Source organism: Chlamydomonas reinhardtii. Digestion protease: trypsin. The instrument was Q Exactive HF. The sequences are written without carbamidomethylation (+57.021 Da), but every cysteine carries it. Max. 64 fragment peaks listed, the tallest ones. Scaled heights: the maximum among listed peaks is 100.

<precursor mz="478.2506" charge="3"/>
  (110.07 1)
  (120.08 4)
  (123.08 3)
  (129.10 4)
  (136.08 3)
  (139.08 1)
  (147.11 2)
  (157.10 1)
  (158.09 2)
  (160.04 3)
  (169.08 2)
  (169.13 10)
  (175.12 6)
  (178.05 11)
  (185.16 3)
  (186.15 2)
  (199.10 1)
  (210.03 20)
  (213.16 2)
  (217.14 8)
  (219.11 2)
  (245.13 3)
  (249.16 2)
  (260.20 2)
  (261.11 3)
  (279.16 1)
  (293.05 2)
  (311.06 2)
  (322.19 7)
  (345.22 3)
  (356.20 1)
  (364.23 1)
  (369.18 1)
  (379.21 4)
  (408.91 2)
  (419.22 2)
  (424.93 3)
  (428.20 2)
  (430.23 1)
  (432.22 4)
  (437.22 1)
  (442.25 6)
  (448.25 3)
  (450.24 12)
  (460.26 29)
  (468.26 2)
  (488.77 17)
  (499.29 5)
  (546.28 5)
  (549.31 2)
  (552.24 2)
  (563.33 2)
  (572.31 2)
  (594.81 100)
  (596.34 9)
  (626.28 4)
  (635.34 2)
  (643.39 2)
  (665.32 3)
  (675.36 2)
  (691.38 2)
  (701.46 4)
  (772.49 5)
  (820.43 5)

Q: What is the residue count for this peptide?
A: 12 residues.

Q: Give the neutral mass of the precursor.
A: First m/z − 1.00728, then × 3: 1431.730 Da.

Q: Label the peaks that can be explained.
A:
- y1, 175.12
- y2, 322.19
- y3, 379.21
- y4, 450.24
- y5, 563.33
- y6, 691.38
- y7, 820.43
- y8^2+, 488.77
- y9^2+, 546.28
- y10^2+, 594.81
- b2, 245.13
- y1-NH3, 158.09
- a2, 217.14
- imm. F, 120.08

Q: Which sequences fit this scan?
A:
- LMPDREQIAGFR (near certain)